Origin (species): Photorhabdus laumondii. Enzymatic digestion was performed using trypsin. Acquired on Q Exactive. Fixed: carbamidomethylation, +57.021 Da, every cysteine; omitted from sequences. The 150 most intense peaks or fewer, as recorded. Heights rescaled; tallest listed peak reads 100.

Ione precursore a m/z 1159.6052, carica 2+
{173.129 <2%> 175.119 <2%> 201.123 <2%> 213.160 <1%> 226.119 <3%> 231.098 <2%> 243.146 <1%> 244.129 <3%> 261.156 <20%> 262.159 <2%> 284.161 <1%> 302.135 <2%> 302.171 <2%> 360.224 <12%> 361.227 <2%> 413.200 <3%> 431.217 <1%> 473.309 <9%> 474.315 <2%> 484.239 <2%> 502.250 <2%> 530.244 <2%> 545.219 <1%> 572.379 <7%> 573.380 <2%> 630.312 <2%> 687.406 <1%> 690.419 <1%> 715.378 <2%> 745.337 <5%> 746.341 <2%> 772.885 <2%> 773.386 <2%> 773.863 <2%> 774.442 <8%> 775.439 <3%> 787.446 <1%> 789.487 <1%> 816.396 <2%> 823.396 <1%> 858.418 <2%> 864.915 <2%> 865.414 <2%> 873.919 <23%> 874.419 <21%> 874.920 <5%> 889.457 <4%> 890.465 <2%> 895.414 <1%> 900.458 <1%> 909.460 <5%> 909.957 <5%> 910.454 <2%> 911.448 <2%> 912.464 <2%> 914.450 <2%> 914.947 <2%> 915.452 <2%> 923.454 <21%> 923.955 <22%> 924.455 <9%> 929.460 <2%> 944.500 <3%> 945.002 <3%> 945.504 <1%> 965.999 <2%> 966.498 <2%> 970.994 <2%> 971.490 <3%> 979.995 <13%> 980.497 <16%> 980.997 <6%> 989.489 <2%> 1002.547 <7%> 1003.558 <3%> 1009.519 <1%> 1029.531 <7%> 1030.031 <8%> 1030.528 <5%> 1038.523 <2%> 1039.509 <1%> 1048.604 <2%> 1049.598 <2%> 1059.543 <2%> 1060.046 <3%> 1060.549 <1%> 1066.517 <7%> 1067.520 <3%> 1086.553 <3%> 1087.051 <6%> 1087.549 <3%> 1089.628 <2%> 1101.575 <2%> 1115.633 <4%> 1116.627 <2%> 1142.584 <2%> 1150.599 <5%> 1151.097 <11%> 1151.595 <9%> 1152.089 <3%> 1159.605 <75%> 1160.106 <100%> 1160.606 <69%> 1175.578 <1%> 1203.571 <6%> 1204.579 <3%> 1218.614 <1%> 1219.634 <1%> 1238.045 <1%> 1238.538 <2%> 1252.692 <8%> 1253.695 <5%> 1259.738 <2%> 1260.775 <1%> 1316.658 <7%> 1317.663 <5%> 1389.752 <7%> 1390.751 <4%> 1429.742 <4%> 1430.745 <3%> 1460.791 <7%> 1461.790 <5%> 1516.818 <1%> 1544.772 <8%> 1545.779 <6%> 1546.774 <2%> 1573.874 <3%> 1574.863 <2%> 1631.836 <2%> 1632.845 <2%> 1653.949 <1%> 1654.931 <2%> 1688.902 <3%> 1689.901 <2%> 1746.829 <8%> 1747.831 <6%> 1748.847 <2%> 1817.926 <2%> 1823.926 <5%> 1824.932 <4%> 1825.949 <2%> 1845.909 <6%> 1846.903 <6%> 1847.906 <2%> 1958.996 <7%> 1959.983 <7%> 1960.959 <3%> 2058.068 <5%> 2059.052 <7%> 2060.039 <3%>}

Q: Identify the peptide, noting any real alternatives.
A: SLTEAQDIAHHILDSDVLVNK
Estimated probability: 99%

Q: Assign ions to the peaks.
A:
p++ M+1	1160.106
p++	1159.605
p++ M+2	1160.606
b16++	873.919
b17++ M+1	923.955
b17++	923.454
b16++ M+1	874.419
y2	261.156
b18++ M+1	980.497
b18++	979.995
y3	360.224
p-NH3++	1151.097
p-NH3++ M+1	1151.595
y4	473.309
b17++ M+2	924.455
y7	774.442
b19++ M+1	1030.031
b14	1544.772
y11	1252.692
b16	1746.829
y12	1389.752
b12	1316.658
b10	1066.517
b18 M+1	1959.983
b18	1958.996
y9	1002.547
y5	572.379
b19++	1029.531
y13	1460.791
b19 M+1	2059.052
b11	1203.571
b17 M+1	1846.903
b18++ M+2	980.997
b17	1845.909
b16 M+1	1747.831
b14 M+1	1545.779
b20++ M+1	1087.051
b16++ M+2	874.920
b19	2058.068
p-H2O++	1150.599
b7	745.337
y13 M+1	1461.790
y11 M+1	1253.695
b12 M+1	1317.663
b19++ M+2	1030.528
y10	1115.633
y12 M+1	1390.751
b13	1429.742
y8	889.457
p-NH3++ M+2	1152.089
y17++	944.500
b20++ M+2	1087.549
y17++ M+1	945.002
y2-NH3	244.129
y19++ M+1	1060.046
b10 M+1	1067.520
b20++	1086.553
y9 M+1	1003.558
b13 M+1	1430.745
b19 M+2	2060.039
b11 M+1	1204.579
b18 M+2	1960.959
b18-H2O++ M+1	971.490
y7 M+1	775.439
y14	1573.874
b4-H2O	413.200
y15	1688.902
b8	858.418
b17-H2O++ M+1	914.947
y19++	1059.543
b5-H2O	484.239
b17-H2O++	914.450
a10	1038.523
b5	502.250
y14 M+1	1574.863
b17 M+2	1847.906
b9	929.460
b16 M+2	1748.847
b18-H2O++	970.994
b13++	715.378
b14 M+2	1546.774
b16-H2O++ M+1	865.414
int. TEA	302.135
b14++	772.885
b14++ M+1	773.386
b16-H2O++	864.915
y15 M+1	1689.901
b2	201.123
y3 M+1	361.227
y4 M+1	474.315
y10 M+1	1116.627
a2	173.129
y2 M+1	262.159
y8 M+1	890.465
b7 M+1	746.341
y5 M+1	573.380
b17-H2O++ M+2	915.452
b15++	816.396
b9-H2O	911.448
a17	1817.926
b6	630.312
b3	302.171
int. TE	231.098
y6	687.406
int. VL	213.160
b4	431.217
y2-H2O	243.146
a11	1175.578
y19++ M+2	1060.549
b3-H2O	284.161
y16-NH3++	900.458
a10 M+1	1039.509
y17++ M+2	945.504
y14++	787.446

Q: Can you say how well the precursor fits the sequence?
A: Calculation gives m/z 1159.6030, hence an error of +1.9 ppm.

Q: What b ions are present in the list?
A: b2, b3, b4, b5, b6, b7, b8, b9, b10, b11, b12, b13, b14, b15, b16, b17, b18, b19 and b20.